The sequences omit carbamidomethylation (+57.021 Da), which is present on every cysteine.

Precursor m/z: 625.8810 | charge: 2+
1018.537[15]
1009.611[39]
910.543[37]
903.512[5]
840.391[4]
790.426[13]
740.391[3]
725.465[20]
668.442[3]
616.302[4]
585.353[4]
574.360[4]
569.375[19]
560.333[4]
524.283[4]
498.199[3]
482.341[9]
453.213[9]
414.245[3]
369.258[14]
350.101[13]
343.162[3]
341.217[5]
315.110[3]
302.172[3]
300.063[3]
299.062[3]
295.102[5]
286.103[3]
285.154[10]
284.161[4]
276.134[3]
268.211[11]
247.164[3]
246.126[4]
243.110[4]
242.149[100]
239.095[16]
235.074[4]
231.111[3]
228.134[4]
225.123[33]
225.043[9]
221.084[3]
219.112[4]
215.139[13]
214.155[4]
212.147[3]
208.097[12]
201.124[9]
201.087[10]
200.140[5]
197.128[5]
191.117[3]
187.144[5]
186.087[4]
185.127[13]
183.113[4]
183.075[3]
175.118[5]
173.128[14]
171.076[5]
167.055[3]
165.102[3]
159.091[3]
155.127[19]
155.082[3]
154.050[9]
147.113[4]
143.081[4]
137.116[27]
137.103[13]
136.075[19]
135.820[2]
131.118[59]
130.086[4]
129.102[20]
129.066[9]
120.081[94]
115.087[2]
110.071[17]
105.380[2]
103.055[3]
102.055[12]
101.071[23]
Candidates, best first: {"LQVGQGVSLTLK(+8)": "high"}
Chemical formula: C49[13C]6H99N13[15N]2O17
Explained intensity: 41%
Backbone bonds with an ion: 9 of 11
From protein: Protein RRP5 homolog (PDCD11, Q14690)
Residues: 970-981
Protein's organism: Homo sapiens
Order not shown by the fragments: L1-Q2, G4-Q5
Fragment matches:
| m/z | ion |
|---|---|
| 101.071 | immonium Q |
| 137.116 | y1-H2O |
| 155.127 | y1 |
| 214.155 | a2 |
| 225.123 | b2-NH3 |
| 242.149 | b2 |
| 243.110 | internal GQG |
| 268.211 | y2 |
| 284.161 | internal SLT-H2O |
| 285.154 | internal QVG |
| 302.172 | internal SLT |
| 341.217 | b3 |
| 369.258 | y3 |
| 482.341 | y4 |
| 560.333 | y11-H2O^2+ |
| 569.375 | y5 |
| 668.442 | y6 |
| 725.465 | y7 |
| 910.543 | y9 |
| 1009.611 | y10 |

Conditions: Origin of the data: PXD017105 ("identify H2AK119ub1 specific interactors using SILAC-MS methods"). The sample was prepared from Homo sapiens. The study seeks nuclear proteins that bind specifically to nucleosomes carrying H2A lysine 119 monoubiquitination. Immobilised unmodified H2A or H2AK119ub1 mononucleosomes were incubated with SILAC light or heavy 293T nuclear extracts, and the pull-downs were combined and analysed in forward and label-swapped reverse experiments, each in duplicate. Experimental condition: strain: HEK293T; material: nuclear extract pull-down; extract: mononucleosome pull-down, in-gel digest; bait: H2AK119ub1 mononucleosome and unmodified H2A mononucleosome mixed. Enzyme: trypsin. Mass spectrometer: Q Exactive. Fragmentation method: HCD.